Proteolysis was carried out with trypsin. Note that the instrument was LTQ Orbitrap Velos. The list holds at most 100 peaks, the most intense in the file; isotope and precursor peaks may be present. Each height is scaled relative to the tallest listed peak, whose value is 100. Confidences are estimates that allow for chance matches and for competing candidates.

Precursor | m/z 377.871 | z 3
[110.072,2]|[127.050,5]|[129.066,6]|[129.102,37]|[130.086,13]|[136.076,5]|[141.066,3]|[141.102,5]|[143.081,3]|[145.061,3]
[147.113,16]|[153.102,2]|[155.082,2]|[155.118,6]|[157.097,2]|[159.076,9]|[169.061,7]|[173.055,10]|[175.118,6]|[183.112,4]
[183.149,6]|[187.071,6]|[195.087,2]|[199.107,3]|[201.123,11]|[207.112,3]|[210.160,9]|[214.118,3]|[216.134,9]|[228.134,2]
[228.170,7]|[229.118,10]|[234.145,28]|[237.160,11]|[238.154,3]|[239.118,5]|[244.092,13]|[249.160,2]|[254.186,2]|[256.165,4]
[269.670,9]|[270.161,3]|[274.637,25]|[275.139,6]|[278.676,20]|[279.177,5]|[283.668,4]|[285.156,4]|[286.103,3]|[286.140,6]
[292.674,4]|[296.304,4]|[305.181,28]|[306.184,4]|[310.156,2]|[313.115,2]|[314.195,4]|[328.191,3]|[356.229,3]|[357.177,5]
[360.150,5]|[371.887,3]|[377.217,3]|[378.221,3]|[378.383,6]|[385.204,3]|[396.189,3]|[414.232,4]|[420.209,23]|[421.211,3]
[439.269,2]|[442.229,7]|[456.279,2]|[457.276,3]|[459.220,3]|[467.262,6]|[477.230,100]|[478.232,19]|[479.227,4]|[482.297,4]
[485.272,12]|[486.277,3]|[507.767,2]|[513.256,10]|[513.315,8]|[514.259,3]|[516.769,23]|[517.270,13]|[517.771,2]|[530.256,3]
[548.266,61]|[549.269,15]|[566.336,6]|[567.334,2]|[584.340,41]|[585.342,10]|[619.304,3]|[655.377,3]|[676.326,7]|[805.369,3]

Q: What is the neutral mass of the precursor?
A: A neutral mass of 1130.591 Da follows from (m/z − 1.00728) × 3.

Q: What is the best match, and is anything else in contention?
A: VKVEGAAGDASK (confidence 99%)

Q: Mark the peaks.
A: 129.066 (int. GA), 129.102 (y1-18), 130.086 (y1-17), 141.066 (int. AS-18), 143.081 (int. AA), 145.061 (int. GD-28), 147.113 (y1), 155.118 (b3-18^2), 159.076 (int. AS), 169.061 (int. EG-18), 173.055 (int. GD), 187.071 (int. EG), 201.123 (int. VE-28), 210.160 (b2-18), 216.134 (y2-18), 228.170 (b2), 229.118 (int. VE), 234.145 (y2), 239.118 (y5^2), 244.092 (int. AGD), 274.637 (y6^2), 275.139 (y6^2 isotope), 283.668 (b6-18^2), 286.140 (int. VEG), 292.674 (b6^2), 305.181 (y3), 306.184 (y3 isotope), 310.156 (y7^2), 328.191 (b7^2), 357.177 (int. VEGA), 414.232 (int. KVEG), 420.209 (y4), 421.211 (y4 isotope), 456.279 (b4), 459.220 (y5-18), 477.230 (y5), 478.232 (y5 isotope), 507.767 (y11-18^2), 516.769 (y11^2), 517.270 (y11^2 isotope), 517.771 (y11^2 2nd isotope), 530.256 (y6-18), 548.266 (y6), 549.269 (y6 isotope), 584.340 (b6), 585.342 (b6 isotope), 619.304 (y7), 655.377 (b7), 676.326 (y8), 805.369 (y9)